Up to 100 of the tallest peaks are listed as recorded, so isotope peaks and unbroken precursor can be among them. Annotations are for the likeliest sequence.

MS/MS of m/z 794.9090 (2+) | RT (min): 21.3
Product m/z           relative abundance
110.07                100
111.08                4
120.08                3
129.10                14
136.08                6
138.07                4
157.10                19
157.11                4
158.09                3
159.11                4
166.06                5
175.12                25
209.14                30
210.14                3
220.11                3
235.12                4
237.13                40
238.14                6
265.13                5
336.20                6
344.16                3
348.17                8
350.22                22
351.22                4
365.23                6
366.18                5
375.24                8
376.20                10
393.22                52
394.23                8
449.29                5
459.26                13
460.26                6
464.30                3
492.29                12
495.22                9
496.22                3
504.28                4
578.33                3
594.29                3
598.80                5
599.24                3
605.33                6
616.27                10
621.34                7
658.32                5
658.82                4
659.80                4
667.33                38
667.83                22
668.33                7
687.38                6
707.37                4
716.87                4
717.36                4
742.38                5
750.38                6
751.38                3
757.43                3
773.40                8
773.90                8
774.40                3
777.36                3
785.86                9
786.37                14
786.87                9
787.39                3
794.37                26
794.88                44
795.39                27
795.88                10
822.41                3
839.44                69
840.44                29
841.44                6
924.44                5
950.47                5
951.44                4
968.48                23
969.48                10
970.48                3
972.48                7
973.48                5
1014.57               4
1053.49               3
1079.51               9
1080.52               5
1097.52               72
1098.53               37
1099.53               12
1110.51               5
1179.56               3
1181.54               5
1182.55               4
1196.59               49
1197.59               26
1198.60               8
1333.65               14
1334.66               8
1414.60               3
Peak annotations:
mz,ion
175.12,y1
375.24,y3
504.28,y4
605.33,y5
742.38,y6
839.44,y7
968.48,y8
1097.52,y9
1196.59,y10
598.80,y10^2
1333.65,y11
667.33,y11^2
716.87,y12^2
157.10,b1
393.22,b3
492.29,b4
621.34,b5
750.38,b6
658.32,b11^2
157.11,y1-H2O
158.09,y1-NH3
822.41,y7-NH3
950.47,y8-H2O
1079.51,y9-H2O
1179.56,y10-NH3
129.10,a1
365.23,a3
464.30,a4
209.14,int VH-CO
235.12,int PH
237.13,int VH
336.20,int VHV
348.17,int HVE-H2O
366.18,int HVE
495.22,int HVEE
110.07,immonium H
111.08,immonium H 13C
210.14,int VH-CO 13C
238.14,int VH 13C
394.23,b3 13C
496.22,int HVEE 13C
658.82,b11^2 13C
667.83,y11^2 13C
668.33,y11^2 13C2
717.36,y12^2 13C
751.38,b6 13C
840.44,y7 13C
841.44,y7 13C2
969.48,y8 13C
1080.52,y9-H2O 13C
1098.53,y9 13C
1099.53,y9 13C2
1197.59,y10 13C
1198.60,y10 13C2
1334.66,y11 13C
Matches:
1) (carb)-LVHVEEPHTETVR (0.99)
Theoretical neutral mass: 1587.8005 Da
Precursor mass error: +1.8 ppm
Cleavages seen: 12 of 12
Protein: Alpha-2-macroglobulin (A2M, P01023)
Residues: 720-732
Species: Homo sapiens
Precursor neutral mass: 1587.803 Da

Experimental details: Material from Homo sapiens was analysed. Conditions of this sample: material: lung tissue; clinical group: lung squamous cell carcinoma tumor; method: label-free LC-MS/MS, Q Exactive, basic reversed-phase fractionation; fraction: bRPLC fraction 03. Digestion of the proteins employed trypsin. Precursor fragmentation: HCD.